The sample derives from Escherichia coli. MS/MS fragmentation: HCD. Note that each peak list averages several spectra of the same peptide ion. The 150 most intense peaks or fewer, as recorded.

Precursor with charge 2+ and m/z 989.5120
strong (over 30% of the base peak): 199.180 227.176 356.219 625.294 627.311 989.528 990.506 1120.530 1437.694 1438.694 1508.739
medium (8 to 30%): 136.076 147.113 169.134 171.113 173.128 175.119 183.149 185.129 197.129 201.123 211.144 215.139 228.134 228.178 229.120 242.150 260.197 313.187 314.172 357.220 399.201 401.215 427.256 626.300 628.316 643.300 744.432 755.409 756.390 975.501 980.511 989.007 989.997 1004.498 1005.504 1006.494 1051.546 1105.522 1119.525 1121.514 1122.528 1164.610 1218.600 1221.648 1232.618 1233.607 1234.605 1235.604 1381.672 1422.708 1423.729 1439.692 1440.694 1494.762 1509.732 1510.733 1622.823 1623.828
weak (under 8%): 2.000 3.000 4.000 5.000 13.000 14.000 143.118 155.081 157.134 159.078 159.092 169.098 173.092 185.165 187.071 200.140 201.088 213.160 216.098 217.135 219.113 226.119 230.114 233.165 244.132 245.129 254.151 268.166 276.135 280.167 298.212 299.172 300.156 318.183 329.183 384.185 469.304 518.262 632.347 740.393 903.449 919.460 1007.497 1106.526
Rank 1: ILELAGFLDSYI[+15.9949]PEPER, probability 99%
Explained intensity: 36%
Fragment ions: 175.12 y1; 401.22 y3; 627.31 y5; 756.39 y6; 919.46 y7; 1006.49 y8; 1121.51 y9; 1381.67 y11; 1622.82 y14; 227.18 b2; 356.22 b3; 469.30 b4; 744.43 b7; 384.19 y3-NH3; 199.18 a2; 980.51 precursor-H2O²⁺; 989.53 precursor²⁺; 242.15 int LAG; 276.14 int AGF; 314.17 int ELA; 318.18 int GFL; 427.26 int LELA; 136.08 imm Y; 228.18 b2+i; 357.22 b3+i; 628.32 y5+i; 1007.50 y8+i; 1122.53 y9+i; 1623.83 y14+i